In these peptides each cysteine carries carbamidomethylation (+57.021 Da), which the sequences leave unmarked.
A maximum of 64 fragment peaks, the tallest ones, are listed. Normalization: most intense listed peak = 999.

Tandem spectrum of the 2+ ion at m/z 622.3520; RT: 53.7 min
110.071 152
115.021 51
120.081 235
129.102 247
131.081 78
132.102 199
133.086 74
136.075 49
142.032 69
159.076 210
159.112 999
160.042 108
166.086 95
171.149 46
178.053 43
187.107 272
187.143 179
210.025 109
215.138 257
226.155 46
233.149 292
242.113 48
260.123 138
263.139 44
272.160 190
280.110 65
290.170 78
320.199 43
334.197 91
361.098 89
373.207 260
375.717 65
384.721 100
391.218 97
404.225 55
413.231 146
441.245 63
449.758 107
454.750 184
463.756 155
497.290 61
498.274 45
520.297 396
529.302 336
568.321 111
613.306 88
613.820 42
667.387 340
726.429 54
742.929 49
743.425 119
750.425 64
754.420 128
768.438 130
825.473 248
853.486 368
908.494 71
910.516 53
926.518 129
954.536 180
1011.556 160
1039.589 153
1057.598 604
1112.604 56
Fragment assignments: 132.102 = y1 +L, 233.149 = y2 +T, 290.170 = y3 +G, 391.218 = y4 +T, 1057.598 = y11, 529.302 = y11 2+, 187.107 = b2 +SV, 754.420 = b8, 853.486 = b9 +V, 954.536 = b10 +T, 1011.556 = b11 +G, 1112.604 = b12 +T, 215.138 = y2-H2O, 272.160 = y3-H2O, 373.207 = y4-H2O, 1039.589 = y11-H2O, 520.297 = y11-H2O 2+, 159.112 = a2, 726.429 = a8, 131.081 = internal GT-CO, 159.076 = internal GT, 242.113 = internal TGT-H2O, 260.123 = internal TGT, 568.321 = internal PGRGTV
Possible sequences: {"SVPGRGTVVTGTL": 0.99}
Mods: none; Chemical formula: C53H94N16O18; Bond coverage: 6 of 12; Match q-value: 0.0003; Protein match: Elongation factor Tu, mitochondrial (TUFM, P49411); Protein's organism: Homo sapiens

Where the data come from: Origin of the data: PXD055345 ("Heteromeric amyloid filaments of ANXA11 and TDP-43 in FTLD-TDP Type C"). In terms of species, the sample is from Homo sapiens. Conditions of this sample: material: prefrontal cortex, sarkosyl-insoluble filament extract; clinical group: FTLD-TDP type C; extract: sarkosyl-insoluble, chymotrypsin digest; fraction: 3. Protein cleavage by chymotrypsin. Fragmentation was carried out by HCD, with Q Exactive Plus as the instrument.